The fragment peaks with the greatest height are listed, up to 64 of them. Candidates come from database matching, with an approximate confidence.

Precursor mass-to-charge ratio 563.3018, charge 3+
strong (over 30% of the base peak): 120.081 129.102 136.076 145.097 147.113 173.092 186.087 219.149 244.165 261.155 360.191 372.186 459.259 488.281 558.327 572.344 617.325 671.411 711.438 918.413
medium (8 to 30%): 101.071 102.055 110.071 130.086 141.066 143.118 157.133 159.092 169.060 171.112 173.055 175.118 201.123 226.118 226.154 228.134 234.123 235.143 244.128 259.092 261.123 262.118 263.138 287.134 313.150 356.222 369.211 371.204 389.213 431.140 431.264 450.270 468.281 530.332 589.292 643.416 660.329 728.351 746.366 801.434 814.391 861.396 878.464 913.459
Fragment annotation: 101.071 imm Q, 102.055 imm E, 129.102 y1-H2O, 130.086 y1-NH3, 136.076 imm Y, 147.113 y1, 244.128 y2-NH3, 261.155 y2, 360.191 b3, 371.204 y3-H2O, 372.186 y3-NH3, 389.213 y3, 431.140 internal GDEE, 431.264 a4, 459.259 b4, 488.281 y4, 530.332 a5, 558.327 b5, 572.344 internal PYVVI, 617.325 y5, 643.416 a6, 671.411 b6, 728.351 y6-H2O, 746.366 y6, 861.396 y7, 918.413 y8
Likeliest peptide: VPYVVIVGDEEVQNK
Reliability: 99%
Formula: C76H122N18O25 | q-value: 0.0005 | Measured neutral mass: 1686.884 Da | Stretches of unproven order: V1-Y3

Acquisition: Recorded for this sample: organism: microbial mat metagenome (Epsilon- and Gammaproteobacteria); material: filamentous microbial biofilm; setting: shallow-water marine gas vent, about 3 m depth; extract: total protein, Laemmli buffer and urea, in-gel trypsin digest; method: label-free nanoLC-MS/MS, C18, Q Exactive HF, data-dependent acquisition. The proteins underwent trypsin digestion.